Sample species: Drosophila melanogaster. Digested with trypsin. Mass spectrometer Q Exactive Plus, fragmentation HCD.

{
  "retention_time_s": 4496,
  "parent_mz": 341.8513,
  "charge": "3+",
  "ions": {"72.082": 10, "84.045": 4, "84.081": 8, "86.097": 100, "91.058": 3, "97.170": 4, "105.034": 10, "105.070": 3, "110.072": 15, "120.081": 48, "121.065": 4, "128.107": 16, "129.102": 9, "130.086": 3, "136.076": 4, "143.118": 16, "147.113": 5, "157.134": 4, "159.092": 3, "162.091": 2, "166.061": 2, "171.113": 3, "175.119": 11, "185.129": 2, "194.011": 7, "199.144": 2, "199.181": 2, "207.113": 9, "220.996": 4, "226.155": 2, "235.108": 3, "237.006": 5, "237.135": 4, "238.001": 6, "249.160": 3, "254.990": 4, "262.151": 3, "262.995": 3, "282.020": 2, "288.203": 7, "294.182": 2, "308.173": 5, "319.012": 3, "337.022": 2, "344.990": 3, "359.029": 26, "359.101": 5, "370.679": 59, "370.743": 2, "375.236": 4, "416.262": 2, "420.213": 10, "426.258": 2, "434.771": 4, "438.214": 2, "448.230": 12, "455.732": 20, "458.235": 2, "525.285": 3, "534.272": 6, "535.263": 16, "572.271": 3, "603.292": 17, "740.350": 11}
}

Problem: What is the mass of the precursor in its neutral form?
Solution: Evaluating 3 × (m/z − 1.00728) gives 1022.532 Da.

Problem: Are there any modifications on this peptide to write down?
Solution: Yes, the peptide bears N-ethylmaleimide on C5.

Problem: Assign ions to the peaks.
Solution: 175.119 y1 +R, 375.236 y3 +TV, 603.292 y4 +C(nem), 740.350 y5 +H, 370.679 y5^2+, 420.213 y6^2+ +V, 455.732 y7^2+ +A, 185.129 b2 +IA, 157.134 a2, 143.118 AV-CO internal, 171.113 AV internal, 237.135 VH internal, 308.173 AVH internal, 72.082 imm V, 86.097 imm L/I, 110.072 imm H

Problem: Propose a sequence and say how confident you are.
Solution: IAVHC(nem)TVR, high, 99%

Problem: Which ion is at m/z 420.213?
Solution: The peak at m/z 420.213 is the ion y6^2+, which here means the last 6 residues (VHCTVR), charge 2+.